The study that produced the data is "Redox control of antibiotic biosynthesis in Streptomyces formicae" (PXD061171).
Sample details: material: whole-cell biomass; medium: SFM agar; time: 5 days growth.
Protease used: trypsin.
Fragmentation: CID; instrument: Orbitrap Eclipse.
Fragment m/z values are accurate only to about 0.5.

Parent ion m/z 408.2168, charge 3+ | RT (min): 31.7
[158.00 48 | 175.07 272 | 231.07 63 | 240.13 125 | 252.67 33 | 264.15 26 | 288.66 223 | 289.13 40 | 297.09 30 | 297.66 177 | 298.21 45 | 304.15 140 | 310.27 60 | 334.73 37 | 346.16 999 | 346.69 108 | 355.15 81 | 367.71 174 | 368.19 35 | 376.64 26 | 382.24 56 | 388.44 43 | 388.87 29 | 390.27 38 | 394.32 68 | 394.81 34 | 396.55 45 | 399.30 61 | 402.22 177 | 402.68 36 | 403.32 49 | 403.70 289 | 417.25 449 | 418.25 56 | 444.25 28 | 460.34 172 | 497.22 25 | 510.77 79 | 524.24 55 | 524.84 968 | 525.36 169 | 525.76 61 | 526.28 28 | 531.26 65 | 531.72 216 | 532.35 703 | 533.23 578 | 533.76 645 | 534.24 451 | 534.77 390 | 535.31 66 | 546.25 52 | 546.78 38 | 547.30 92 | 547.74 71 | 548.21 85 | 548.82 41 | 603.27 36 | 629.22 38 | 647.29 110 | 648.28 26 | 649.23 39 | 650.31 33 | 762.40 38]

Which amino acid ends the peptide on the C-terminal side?
Arginine, written R.

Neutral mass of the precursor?
1221.629 Da, calculated as (m/z − 1.00728) × 3.

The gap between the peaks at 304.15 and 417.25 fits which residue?
They sit 113.10 apart, and that matches leucine or isoleucine (L/I) (residue mass 113.08).

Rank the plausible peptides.
(+304.21)-RDDDLER (0.99)

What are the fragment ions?
175.07 y1; 304.15 y2; 417.25 y3; 532.35 y4; 647.29 y5; 762.40 y6; 288.66 b2 2+; 346.16 b3 2+; 403.70 b4 2+; 460.34 b5 2+; 524.84 b6 2+; 402.22 p-H2O 3+; 418.25 y3 isotope; 648.28 y5 isotope

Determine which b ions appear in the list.
b2, b3, b4, b5 and b6.